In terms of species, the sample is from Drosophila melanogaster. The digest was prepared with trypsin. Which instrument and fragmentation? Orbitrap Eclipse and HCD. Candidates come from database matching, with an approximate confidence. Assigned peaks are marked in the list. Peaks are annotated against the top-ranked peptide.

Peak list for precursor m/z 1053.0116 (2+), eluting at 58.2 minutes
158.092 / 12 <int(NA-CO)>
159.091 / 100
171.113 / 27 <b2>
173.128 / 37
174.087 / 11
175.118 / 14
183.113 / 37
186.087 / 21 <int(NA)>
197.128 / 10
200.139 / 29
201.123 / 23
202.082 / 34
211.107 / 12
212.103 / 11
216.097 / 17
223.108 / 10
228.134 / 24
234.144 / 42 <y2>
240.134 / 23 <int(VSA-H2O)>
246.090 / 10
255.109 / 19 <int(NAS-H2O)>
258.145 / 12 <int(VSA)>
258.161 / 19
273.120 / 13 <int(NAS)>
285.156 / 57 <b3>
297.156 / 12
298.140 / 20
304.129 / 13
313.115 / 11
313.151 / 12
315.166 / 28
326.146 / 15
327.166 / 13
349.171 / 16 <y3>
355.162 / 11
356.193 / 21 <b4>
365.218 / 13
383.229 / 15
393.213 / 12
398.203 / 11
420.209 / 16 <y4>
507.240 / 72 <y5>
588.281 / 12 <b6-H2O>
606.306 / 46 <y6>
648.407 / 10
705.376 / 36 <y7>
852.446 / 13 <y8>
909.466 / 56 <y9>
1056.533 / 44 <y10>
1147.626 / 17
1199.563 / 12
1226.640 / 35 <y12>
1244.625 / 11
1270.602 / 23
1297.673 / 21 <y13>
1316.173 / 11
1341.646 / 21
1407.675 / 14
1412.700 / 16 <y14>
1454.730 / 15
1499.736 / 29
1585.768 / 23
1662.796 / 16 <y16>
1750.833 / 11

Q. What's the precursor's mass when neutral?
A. Subtract 1.00728 from the m/z and multiply the result by 2: 2104.009 Da.

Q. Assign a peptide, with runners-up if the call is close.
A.
* AVNASYSDAGLFGFVVSADSK	confident

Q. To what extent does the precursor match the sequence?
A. Calculated m/z 1053.0129 implies an error of -1.3 ppm.

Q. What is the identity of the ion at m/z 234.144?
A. Identity of m/z 234.144: y2 - the last 2 residues (SK), charge 1+.